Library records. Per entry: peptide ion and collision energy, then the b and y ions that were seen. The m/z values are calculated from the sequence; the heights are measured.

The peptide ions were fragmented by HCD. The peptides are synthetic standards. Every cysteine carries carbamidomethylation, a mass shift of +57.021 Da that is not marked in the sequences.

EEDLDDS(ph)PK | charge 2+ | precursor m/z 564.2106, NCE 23
    147.113 (2) <y1>
    244.166 (6) <y2>
    259.092 (8) <b2>
    374.119 (2) <b3>
    377.655 (3) <y6^2>
    411.164 (9) <y3>
    435.168 (12) <y7^2>
    499.689 (1) <y8^2>
    526.191 (23) <y4>
    641.218 (100) <y5>
    754.302 (17) <y6>
    869.329 (36) <y7>
    998.371 (2) <y8>

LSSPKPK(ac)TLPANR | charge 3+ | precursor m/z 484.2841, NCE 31
    175.119 (7) <y1>
    201.123 (19) <b2>
    229.130 (19) <y4^2>
    360.199 (8) <y3>
    457.252 (95) <y4>
    469.775 (57) <y8^2>
    533.822 (30) <y9^2>
    570.336 (9) <y5>
    582.348 (36) <y10^2>
    625.864 (47) <y11^2>
    669.380 (64) <y12^2>
    671.383 (16) <y6>
    841.489 (4) <y7>
    881.509 (9) <b8>
    938.542 (100) <y8>
    1066.637 (5) <y9>

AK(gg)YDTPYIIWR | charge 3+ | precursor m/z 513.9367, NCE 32
    175.119 (21) <y1>
    237.645 (3) <y3^2>
    294.187 (3) <y4^2>
    314.182 (8) <b2>
    347.164 (3) <b5^2>
    361.198 (35) <y2>
    395.690 (3) <b6^2>
    424.245 (17) <y6^2>
    474.282 (93) <y3>
    477.246 (6) <b3>
    587.366 (100) <y4>
    592.273 (7) <b4>
    693.320 (48) <b5>
    750.430 (55) <y5>
    790.373 (7) <b6>
    847.482 (25) <y6>
    948.530 (2) <y7>
    953.436 (16) <b7>
    1066.520 (3) <b8>

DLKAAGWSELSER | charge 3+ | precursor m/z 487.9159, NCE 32
    175.119 (26) <y1>
    229.118 (7) <b2>
    252.642 (4) <y4^2>
    304.162 (9) <y2>
    357.213 (3) <b3>
    360.680 (1) <y6^2>
    371.698 (2) <b7^2>
    391.194 (81) <y3>
    428.250 (8) <b4>
    499.287 (8) <b5>
    504.278 (100) <y4>
    556.309 (17) <b6>
    617.315 (6) <y11^2>
    633.320 (42) <y5>
    720.352 (47) <y6>
    742.388 (10) <b7>
    829.420 (5) <b8>
    958.463 (10) <b9>

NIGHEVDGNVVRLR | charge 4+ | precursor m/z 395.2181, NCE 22
    228.134 (3) <b2>
    310.182 (1) <y8^3>
    321.724 (1) <y5^2>
    378.746 (2) <y6^2>
    407.256 (15) <y7^2>
    431.906 (6) <y11^3>
    450.913 (100) <y12^3>
    464.770 (26) <y8^2>
    488.607 (14) <y13^3>
    514.304 (7) <y9^2>
    578.825 (15) <y10^2>

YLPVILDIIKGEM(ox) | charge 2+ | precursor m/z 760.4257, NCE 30
    166.053 (23) <y1>
    277.155 (35) <b2>
    295.096 (3) <y2>
    352.117 (10) <y3>
    374.207 (12) <b3>
    473.276 (18) <b4>
    480.212 (55) <y4>
    586.360 (12) <b5>
    593.296 (33) <y5>
    622.352 (100) <y11^2>
    678.894 (3) <y12^2>
    699.444 (4) <b6>
    706.380 (23) <y6>
    814.471 (3) <b7>
    821.407 (70) <y7>
    927.555 (3) <b8>
    934.491 (81) <y8>
    1047.575 (69) <y9>
    1146.644 (10) <y10>
    1243.697 (35) <y11>

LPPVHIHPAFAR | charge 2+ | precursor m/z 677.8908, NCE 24
    175.119 (3) <y1>
    211.144 (18) <b2>
    308.197 (3) <b3>
    407.265 (8) <b4>
    474.762 (5) <y8^2>
    544.324 (11) <b5>
    561.314 (12) <y5>
    572.822 (37) <y10^2>
    621.349 (100) <y11^2>
    657.408 (14) <b6>
    698.373 (23) <y6>
    794.467 (9) <b7>
    811.457 (13) <y7>
    948.516 (17) <y8>
    1047.585 (6) <y9>
    1109.625 (1) <b10>
    1144.637 (47) <y10>

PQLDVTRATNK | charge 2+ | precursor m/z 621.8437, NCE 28
    147.113 (11) <y1>
    226.119 (96) <b2>
    261.156 (8) <y2>
    339.203 (28) <b3>
    454.230 (19) <b4>
    548.791 (9) <b10^2>
    573.317 (38) <y10^2>
    690.389 (11) <y6>
    789.458 (13) <y7>
    904.485 (44) <y8>
    982.532 (9) <b9>
    1017.569 (100) <y9>
    1145.627 (23) <y10>

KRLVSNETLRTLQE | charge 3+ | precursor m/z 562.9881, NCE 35
    148.060 (63) <y1>
    249.182 (3) <b4^2>
    276.119 (9) <y2>
    285.203 (7) <b2>
    292.698 (3) <b5^2>
    349.719 (7) <b6^2>
    398.287 (3) <b3>
    414.240 (21) <b7^2>
    464.764 (13) <b8^2>
    497.356 (17) <b4>
    521.306 (1) <b9^2>
    584.388 (19) <b5>
    599.357 (30) <b10^2>
    646.352 (22) <y5>
    649.881 (47) <b11^2>
    698.431 (42) <b6>
    706.423 (100) <b12^2>
    759.436 (34) <y6>
    770.452 (58) <b13^2>
    827.473 (13) <b7>
    860.484 (34) <y7>
    928.521 (4) <b8>
    989.526 (7) <y8>
    1103.569 (1) <y9>

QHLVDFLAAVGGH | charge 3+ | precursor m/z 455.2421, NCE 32
    156.077 (99) <y1>
    213.098 (38) <y2>
    266.125 (14) <b2>
    270.120 (100) <y3>
    369.188 (70) <y4>
    379.209 (17) <b3>
    427.232 (4) <b7^2>
    440.225 (58) <y5>
    478.277 (4) <b4>
    511.262 (69) <y6>
    593.304 (21) <b5>
    740.373 (82) <b6>
    853.457 (14) <b7>
    924.494 (5) <b8>